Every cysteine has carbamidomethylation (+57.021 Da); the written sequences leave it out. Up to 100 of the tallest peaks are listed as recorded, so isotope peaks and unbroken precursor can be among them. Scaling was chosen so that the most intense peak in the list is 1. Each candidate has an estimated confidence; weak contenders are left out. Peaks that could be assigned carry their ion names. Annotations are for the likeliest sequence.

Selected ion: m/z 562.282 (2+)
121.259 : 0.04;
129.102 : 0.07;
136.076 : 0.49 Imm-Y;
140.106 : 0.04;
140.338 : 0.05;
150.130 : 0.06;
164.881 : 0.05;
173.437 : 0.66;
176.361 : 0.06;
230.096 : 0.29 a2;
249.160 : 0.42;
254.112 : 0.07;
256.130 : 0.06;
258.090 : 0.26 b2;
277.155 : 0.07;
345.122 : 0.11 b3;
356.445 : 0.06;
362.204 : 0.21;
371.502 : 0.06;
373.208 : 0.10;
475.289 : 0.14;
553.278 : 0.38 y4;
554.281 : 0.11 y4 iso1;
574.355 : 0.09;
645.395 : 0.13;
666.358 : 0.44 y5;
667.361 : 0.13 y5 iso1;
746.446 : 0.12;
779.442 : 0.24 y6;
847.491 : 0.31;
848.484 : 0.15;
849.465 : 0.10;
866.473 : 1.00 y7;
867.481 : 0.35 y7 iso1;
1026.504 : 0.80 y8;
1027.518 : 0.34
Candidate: PCSLLSYQR
Conf.: confident
Other candidates: none
Molecular formula: C48H78N14O15S
Source protein: Calicin (Ccin, Q8CDE2)
Location: 265-273

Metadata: In terms of species, the sample is from Mus musculus. Sample conditions: material: testis lysate; treatment: SLX/SLXL1 antibody immunoprecipitation. The digesting enzyme was trypsin. MS2 fragmentation method: HCD.